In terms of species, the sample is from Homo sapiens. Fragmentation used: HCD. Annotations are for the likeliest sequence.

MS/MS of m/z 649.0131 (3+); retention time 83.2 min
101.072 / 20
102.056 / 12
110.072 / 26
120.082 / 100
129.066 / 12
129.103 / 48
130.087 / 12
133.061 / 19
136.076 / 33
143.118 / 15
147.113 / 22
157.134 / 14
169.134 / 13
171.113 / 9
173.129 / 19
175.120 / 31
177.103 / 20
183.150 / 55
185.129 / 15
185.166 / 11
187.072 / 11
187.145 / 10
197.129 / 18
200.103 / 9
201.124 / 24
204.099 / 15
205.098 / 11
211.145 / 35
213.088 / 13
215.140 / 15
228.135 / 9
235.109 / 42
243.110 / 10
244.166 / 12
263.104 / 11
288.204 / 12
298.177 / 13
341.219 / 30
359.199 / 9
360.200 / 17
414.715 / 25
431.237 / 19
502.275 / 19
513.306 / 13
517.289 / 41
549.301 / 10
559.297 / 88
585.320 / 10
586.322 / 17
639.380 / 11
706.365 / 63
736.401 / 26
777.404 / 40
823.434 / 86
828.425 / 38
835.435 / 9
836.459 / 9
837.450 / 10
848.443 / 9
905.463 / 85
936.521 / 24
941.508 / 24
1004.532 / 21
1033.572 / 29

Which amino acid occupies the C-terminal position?
Arginine (R)

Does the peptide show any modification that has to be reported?
Negative.

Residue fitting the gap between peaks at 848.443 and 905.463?
The match is glycine (G): gap 57.020, residue mass 57.021.

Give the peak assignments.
{"F immonium": 120.082, "y6": 559.297, "y10": 905.463, "y7": 706.365, "y8": 777.404, "b7": 828.425, "y1": 175.120, "int. QLV": 341.219, "b7^2": 414.715, "b8": 941.508, "y11": 1004.532, "Q immonium": 101.072, "y4": 431.237, "y5": 502.275, "y3": 360.200, "b5": 586.322, "E immonium": 102.056, "b10^2": 549.301, "int. GAA": 200.103, "int. VGA": 228.135, "y9": 848.443}

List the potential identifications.
KENTLNQLVGAAFGAAGQR
ID confidence: 99%
Also possible: none in contention

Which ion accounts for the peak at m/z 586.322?
That peak, m/z 586.322, is b5: the first 5 residues (KENTL), charge 1+.

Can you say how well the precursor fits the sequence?
The theoretical value, m/z 649.0132, yields a relative error of -0.1 ppm.

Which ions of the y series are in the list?
y1, y3, y4, y5, y6, y7, y8, y9, y10 and y11.